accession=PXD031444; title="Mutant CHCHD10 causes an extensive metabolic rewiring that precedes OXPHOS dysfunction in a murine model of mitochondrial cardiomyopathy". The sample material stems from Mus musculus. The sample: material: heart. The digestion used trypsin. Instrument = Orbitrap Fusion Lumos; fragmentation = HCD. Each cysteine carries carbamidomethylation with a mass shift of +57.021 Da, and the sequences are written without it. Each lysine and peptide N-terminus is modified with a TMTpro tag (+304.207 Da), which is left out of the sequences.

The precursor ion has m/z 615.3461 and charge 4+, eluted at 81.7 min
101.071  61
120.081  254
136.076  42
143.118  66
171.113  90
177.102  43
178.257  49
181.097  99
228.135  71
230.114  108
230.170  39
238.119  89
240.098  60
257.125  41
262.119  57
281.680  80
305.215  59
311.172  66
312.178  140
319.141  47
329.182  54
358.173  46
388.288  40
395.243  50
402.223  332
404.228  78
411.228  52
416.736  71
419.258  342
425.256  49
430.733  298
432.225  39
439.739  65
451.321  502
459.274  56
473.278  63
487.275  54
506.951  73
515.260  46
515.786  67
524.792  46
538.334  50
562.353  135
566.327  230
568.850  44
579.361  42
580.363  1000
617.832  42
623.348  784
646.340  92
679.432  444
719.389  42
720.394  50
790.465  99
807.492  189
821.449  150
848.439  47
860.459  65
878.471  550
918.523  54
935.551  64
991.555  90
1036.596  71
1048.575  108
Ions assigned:
mz,ion
451.321,y(1) +K
580.363,y(2) +E
679.432,y(3) +V
807.492,y(4) +Q
935.551,y(5) +Q
1036.596,y(6) +T
419.258,b(1) +N
566.327,b(2) +F
623.348,b(3) +G
720.394,b(4) +P
821.449,b(5) +T
878.471,b(6) +G
991.555,b(7) +I
1048.575,b(8) +G
562.353,y(2)-H2O
281.680,y(2)-H2O++
790.465,y(4)-NH3
395.243,y(4)-H2O++
459.274,y(5)-H2O++
860.459,b(6)-H2O
538.334,a(2)
143.118,int(GI-CO)
171.113,int(GI)
228.135,int(QV)
230.114,int(TQ)
257.125,int(QQ)
262.119,int(GFG)
319.141,int(GFGG)
329.182,int(TGIG)
358.173,int(TQQ)
101.071,imm. Q
120.081,imm. F
305.215,cleaved tag
What it could be:
* NFGPTGIGFGGLTQQVEK 99%
PTMs: only the fixed ones
Formula: C99[13C]14H178N24[15N]4O32
Theoretical neutral mass: 2457.3513 Da
Precursor mass error: +1.6 ppm
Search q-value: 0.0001
From protein: Cysteine and glycine-rich protein 3 (Csrp3, P50462)
Species: Mus musculus
Neutral mass: 2457.355 Da